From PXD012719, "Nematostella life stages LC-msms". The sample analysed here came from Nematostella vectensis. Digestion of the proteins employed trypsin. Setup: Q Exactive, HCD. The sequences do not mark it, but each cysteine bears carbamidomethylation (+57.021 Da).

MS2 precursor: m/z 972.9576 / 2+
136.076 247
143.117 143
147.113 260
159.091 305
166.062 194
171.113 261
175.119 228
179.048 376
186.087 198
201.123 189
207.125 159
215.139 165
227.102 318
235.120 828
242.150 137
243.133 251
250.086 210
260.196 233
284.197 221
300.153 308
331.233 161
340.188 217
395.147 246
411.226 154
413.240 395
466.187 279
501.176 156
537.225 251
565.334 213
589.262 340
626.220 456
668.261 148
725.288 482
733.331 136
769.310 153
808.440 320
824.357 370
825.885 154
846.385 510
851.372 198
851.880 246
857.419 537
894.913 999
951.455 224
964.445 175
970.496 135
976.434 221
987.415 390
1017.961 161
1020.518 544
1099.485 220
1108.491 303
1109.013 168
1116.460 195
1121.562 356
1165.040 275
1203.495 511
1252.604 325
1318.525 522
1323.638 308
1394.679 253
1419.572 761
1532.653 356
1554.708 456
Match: (+43.01)-LPHCAAMTPDGWSFALK
Assignment confidence: moderate
Marked peaks:
136.076 247 n/a
143.117 143 n/a
147.113 260 y(1)+
159.091 305 imm W
166.062 194 n/a
171.113 261 n/a
175.119 228 n/a
179.048 376 n/a
186.087 198 n/a
201.123 189 n/a
207.125 159 n/a
215.139 165 n/a
227.102 318 n/a
235.120 828 n/a
242.150 137 n/a
243.133 251 n/a
250.086 210 n/a
260.196 233 y(2)+
284.197 221 n/a
300.153 308 n/a
331.233 161 y(3)+
340.188 217 n/a
395.147 246 int PHC
411.226 154 n/a
413.240 395 n/a
466.187 279 n/a
501.176 156 n/a
537.225 251 int PHCAA
565.334 213 y(5)+
589.262 340 n/a
626.220 456 n/a
668.261 148 int PHCAAM
725.288 482 n/a
733.331 136 n/a
769.310 153 n/a
808.440 320 y(7)+
824.357 370 b(7)+
825.885 154 n/a
846.385 510 y(15)++
851.372 198 n/a
851.880 246 n/a
857.419 537 n/a
894.913 999 y(16)++
951.455 224 n/a
964.445 175 precursor-NH3++
970.496 135 n/a
976.434 221 n/a
987.415 390 n/a
1017.961 161 n/a
1020.518 544 y(9)+
1099.485 220 n/a
1108.491 303 n/a
1109.013 168 n/a
1116.460 195 n/a
1121.562 356 y(10)+
1165.040 275 n/a
1203.495 511 n/a
1252.604 325 y(11)+
1318.525 522 n/a
1323.638 308 y(12)+
1394.679 253 y(13)+
1419.572 761 n/a
1532.653 356 n/a
1554.708 456 y(14)+
Likely also present: IGIQLTDSEYVVCCMR, 2+, precursor 972.45. Ions: 171.113 -> b(2)+, 175.119 -> y(1)+, 284.197 -> b(3)+, 466.187 -> y(3)+, 626.220 -> y(4)+, 725.288 -> y(5)+, 987.415 -> y(7)+, 1116.460 -> y(8)+, 1203.495 -> y(9)+, 1318.525 -> y(10)+, 1419.572 -> y(11)+, 1532.653 -> y(12)+